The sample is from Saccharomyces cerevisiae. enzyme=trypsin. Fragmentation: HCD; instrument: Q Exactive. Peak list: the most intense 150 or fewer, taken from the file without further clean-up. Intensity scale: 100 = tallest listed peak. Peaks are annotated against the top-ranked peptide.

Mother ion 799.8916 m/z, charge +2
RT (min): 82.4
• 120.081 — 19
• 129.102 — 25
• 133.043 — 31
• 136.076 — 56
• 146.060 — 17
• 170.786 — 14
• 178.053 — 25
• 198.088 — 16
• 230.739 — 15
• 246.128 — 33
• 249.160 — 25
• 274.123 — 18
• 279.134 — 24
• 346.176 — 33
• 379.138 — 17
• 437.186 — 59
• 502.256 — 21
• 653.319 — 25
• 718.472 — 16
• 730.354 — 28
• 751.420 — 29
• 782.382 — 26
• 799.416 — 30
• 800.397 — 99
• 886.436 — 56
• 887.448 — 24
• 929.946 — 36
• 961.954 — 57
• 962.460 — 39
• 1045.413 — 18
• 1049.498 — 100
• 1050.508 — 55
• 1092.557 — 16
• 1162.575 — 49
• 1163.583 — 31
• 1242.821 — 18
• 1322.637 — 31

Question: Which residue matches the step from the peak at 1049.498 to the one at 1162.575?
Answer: The interval measures 113.077 and matches leucine or isoleucine (L/I), residue mass 113.084.

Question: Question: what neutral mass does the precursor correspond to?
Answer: From (m/z − 1.00728) × 2 we get 1597.769 Da.

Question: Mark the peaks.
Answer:
  502.26 y4
  730.35 y6 +NN
  886.44 y8 +GV
  1049.50 y9 +Y
  1162.58 y10 +I
  1322.64 y11 +C(cam)
  437.19 b3 +IYC(cam)
  249.16 a2
  246.13 int C(cam)I-CO
  274.12 int C(cam)I
  133.04 Imm-C(cam)
  136.08 Imm-Y
  1050.51 y9+i
  1163.58 y10+i

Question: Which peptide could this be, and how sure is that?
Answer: {"IYC(cam)IYGVNNPTER": 0.99}

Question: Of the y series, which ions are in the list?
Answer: y4, y6, y8, y9, y10 and y11.

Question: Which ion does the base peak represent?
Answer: That's y9 at m/z 1049.498, in other words the last 9 residues (YGVNNPTER), charge 1+.

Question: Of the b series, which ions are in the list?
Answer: b3.